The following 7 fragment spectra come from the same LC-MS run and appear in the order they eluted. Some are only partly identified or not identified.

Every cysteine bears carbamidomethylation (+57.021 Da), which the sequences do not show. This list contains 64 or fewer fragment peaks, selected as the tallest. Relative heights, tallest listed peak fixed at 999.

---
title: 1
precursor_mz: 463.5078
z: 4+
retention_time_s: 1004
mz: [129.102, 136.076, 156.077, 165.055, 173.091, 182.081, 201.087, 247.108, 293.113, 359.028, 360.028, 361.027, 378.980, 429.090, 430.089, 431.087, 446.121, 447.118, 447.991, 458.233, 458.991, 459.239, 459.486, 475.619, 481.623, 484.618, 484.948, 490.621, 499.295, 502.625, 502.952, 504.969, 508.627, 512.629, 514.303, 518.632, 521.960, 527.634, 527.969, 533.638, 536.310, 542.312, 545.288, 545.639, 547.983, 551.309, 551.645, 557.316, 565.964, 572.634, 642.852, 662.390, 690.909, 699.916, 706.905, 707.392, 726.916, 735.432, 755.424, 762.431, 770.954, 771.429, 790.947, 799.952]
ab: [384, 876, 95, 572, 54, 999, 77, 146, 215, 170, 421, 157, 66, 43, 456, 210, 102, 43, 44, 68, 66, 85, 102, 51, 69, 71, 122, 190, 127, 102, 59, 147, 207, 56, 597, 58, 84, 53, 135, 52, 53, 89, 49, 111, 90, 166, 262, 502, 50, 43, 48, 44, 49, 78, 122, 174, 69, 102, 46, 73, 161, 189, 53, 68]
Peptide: KKQRTKKNKEEAAEY
Estimated probability: 0.90
Alternative assignments: none
Cleavages seen: 5 of 14
Fragment annotation: 182.081 is y1; 129.102 is b2(2+); 699.916 is b11(2+); 735.432 is b12(2+); 490.621 is b12(3+); 770.954 is b13(2+); 514.303 is b13(3+); 557.316 is b14(3+); 293.113 is y2-18; 690.909 is b11-18(2+); 726.916 is b12-17(2+); 762.431 is b13-17(2+); 173.091 is int(EA-28); 201.087 is int(EA); 136.076 is immonium Y

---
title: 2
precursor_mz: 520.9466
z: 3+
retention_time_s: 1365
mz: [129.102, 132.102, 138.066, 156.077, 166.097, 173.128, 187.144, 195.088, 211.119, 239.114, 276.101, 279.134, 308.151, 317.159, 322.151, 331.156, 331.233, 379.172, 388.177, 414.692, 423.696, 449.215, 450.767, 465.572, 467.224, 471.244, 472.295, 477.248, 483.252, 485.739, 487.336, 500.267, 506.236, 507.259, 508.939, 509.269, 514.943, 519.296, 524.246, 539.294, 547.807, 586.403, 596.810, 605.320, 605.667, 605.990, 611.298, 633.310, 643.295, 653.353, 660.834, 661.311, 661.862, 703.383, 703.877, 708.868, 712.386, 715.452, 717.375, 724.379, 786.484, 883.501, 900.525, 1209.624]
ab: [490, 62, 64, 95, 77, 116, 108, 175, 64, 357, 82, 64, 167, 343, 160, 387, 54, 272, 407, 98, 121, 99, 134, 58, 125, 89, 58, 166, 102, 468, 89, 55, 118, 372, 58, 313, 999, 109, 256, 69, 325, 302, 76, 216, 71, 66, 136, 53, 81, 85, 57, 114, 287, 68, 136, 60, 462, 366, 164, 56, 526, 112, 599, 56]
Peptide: unidentified

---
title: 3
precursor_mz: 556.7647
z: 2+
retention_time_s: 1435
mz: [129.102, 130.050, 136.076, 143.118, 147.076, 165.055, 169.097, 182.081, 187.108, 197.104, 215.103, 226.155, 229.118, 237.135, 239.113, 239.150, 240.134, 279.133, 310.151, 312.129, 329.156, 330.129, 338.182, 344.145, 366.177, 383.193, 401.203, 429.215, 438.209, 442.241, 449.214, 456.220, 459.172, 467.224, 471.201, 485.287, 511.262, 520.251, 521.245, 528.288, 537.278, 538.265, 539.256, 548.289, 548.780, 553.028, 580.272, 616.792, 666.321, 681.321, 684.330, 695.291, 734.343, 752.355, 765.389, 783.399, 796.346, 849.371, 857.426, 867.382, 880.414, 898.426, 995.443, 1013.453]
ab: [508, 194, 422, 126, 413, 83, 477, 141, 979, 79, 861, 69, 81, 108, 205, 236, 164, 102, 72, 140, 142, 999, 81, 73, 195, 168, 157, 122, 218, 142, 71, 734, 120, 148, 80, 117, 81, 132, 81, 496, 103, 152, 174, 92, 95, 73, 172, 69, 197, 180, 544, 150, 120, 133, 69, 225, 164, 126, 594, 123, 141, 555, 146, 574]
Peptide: unidentified

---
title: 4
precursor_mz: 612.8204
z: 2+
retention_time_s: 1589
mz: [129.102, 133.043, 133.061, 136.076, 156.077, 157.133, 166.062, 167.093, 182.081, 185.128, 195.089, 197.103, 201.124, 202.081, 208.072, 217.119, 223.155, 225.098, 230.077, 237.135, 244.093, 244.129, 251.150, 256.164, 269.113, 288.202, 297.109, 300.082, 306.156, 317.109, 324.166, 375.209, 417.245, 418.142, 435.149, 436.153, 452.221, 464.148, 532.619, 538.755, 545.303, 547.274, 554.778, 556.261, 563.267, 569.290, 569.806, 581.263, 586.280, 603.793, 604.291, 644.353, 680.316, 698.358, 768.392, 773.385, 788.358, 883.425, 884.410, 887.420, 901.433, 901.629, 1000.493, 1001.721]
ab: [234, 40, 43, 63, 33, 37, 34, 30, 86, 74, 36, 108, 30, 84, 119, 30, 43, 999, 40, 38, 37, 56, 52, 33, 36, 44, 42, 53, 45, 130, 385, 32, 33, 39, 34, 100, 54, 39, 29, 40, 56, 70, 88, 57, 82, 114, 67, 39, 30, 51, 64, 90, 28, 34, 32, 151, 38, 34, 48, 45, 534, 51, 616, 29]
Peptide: SHVQEVQERL
Estimated probability: 0.99
Alternative assignments: none
Cleavages seen: 8 of 9
Fragment annotation: 288.202 is y2; 417.245 is y3; 545.303 is y4; 225.098 is b2; 324.166 is b3; 452.221 is b4; 581.263 is b5; 547.274 is b9(2+); 306.156 is b3-18; 538.755 is b9-17(2+); 197.103 is a2

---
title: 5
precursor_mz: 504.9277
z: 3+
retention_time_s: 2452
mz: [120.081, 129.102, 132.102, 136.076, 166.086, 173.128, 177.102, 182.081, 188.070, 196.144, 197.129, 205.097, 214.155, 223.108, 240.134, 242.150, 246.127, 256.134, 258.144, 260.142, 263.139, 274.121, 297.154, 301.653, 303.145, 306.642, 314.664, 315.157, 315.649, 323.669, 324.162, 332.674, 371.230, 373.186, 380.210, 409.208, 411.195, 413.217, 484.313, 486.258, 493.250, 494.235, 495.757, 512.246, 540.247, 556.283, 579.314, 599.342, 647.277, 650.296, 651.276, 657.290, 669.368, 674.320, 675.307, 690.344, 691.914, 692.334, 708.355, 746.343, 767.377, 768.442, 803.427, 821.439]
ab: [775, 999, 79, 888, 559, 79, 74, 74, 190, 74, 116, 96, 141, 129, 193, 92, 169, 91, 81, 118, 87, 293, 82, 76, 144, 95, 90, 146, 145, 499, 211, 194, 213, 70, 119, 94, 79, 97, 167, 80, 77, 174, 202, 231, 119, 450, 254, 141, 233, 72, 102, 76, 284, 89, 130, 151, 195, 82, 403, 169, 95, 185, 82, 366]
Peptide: QGKNTYLEKIDGF
Estimated probability: 0.90
Alternative assignments: none
Cleavages seen: 5 of 12
Fragment annotation: 166.086 is y1; 223.108 is y2; 579.314 is y5; 708.355 is y6; 821.439 is y7; 692.334 is b6; 205.097 is y2-18; 690.344 is y6-18; 803.427 is y7-18; 297.154 is b3-17; 411.195 is b4-17; 512.246 is b5-17; 256.134 is b5-18(2+); 674.320 is b6-18; 675.307 is b6-17; 371.230 is int(LEK); 484.313 is int(LEKI); 486.258 is int(EKID); 120.081 is immonium F; 136.076 is immonium Y

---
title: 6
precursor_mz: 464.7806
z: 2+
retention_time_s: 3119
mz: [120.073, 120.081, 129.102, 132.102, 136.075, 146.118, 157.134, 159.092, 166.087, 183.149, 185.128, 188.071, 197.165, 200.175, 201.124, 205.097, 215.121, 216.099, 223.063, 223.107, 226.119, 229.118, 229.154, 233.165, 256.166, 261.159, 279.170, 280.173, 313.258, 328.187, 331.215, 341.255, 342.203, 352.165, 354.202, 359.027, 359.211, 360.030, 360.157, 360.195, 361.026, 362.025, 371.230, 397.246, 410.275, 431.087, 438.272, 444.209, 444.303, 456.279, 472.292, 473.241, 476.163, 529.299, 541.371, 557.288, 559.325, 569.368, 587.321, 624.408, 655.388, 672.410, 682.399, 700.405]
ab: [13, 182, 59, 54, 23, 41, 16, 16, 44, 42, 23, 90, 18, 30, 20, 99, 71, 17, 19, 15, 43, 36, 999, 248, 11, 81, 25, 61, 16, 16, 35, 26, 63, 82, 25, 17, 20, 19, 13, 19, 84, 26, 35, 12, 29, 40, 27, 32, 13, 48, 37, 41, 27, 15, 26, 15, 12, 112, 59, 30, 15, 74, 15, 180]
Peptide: KVLDIMPL
Estimated probability: 0.90
Alternative assignments: none
Cleavages seen: 5 of 7
Fragment annotation: 132.102 is y1; 229.154 is y2; 360.195 is y3; 341.255 is b3; 456.279 is b4; 569.368 is b5; 700.405 is b6; 438.272 is b4-18; 682.399 is b6-18; 200.175 is a2; 313.258 is a3; 541.371 is a5; 672.410 is a6; 201.124 is int(LD-28); 229.118 is int(LD); 328.187 is int(VLD); 342.203 is int(LDI); 360.157 is int(DIM); 473.241 is int(LDIM)

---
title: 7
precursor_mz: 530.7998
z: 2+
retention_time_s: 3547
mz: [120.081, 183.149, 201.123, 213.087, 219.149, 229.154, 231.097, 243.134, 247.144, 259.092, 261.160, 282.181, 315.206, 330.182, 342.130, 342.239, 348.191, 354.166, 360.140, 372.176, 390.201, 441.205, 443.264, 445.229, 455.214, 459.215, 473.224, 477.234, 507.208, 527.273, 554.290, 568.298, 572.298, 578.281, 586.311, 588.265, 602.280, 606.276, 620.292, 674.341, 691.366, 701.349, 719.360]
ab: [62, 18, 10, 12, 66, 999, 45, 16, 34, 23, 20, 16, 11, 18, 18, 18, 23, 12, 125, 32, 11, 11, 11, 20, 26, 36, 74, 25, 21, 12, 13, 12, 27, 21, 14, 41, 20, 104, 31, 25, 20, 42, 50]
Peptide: FVTEEIIPL
Estimated probability: 0.95
Alternative assignments: none
Cleavages seen: 6 of 8
Fragment annotation: 229.154 is y2; 342.239 is y3; 247.144 is b2; 348.191 is b3; 477.234 is b4; 606.276 is b5; 719.360 is b6; 330.182 is b3-18; 588.265 is b5-18; 701.349 is b6-18; 219.149 is a2; 578.281 is a5; 691.366 is a6; 201.123 is int(VT); 213.087 is int(TE-18); 231.097 is int(TE); 243.134 is int(EI); 259.092 is int(EE); 342.130 is int(TEE-18); 354.166 is int(EEI-18); 360.140 is int(TEE); 372.176 is int(EEI); 473.224 is int(TEEI); 120.081 is immonium F

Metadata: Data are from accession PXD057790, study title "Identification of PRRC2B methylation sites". Biological source: Homo sapiens. Recorded for this sample: strain: HEK 293T; extract: chymotrypsin digest. Protein cleavage by chymotrypsin. The measurements used Q Exactive as the mass spectrometer and HCD for fragmentation.